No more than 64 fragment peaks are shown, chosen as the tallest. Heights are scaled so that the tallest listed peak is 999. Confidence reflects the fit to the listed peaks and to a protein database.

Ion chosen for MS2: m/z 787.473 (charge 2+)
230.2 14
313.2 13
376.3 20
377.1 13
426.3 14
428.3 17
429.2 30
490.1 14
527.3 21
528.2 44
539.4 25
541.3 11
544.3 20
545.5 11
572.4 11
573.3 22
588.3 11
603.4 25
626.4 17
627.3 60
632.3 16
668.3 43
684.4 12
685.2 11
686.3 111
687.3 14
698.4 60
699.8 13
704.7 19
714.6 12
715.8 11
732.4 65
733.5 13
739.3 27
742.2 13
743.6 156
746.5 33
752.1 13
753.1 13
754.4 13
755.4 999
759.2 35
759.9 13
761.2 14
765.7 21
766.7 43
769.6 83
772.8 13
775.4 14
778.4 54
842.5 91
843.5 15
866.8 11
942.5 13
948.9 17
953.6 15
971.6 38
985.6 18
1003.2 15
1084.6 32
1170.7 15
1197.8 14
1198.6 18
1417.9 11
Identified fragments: y6 842.5, y8 +IE 1084.6, b3 +(+229.16)-M(+15.99)LI 603.4, b4 +E 732.4, prec-H2O(2+) 778.4, b4 isotope 733.5, y6 isotope 843.5
Rank 1: (+229.16)-M(+15.99)LIEPLGAQK(+229.16) (90%)
Modifications: a TMT 6/10/11-plex tag on the N-terminus, oxidation on M1 and a TMT 6/10/11-plex tag on K10
Formula: C65[13C]8H126N14[15N]2O19S
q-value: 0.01
Source protein: Bifunctional protein FolD (PAPYR_7243, A0ABQ8UHG2)
Position in protein: 173-182
Protein's organism: Paratrimastix pyriformis
Precursor neutral mass: 1572.931 Da

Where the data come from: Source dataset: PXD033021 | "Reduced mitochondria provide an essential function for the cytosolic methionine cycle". Origin (species): Paratrimastix pyriformis. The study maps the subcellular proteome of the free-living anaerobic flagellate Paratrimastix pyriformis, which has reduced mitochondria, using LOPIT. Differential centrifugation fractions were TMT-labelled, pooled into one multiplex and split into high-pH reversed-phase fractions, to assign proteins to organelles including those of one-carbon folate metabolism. Conditions of this sample: material: cells; tmt channels: differential centrifugation subcellular fractions (LOPIT). Proteins were proteolysed with trypsin. Instrument: Orbitrap Fusion, CID. Low-resolution MS/MS; allow 0.5 m/z on fragment masses.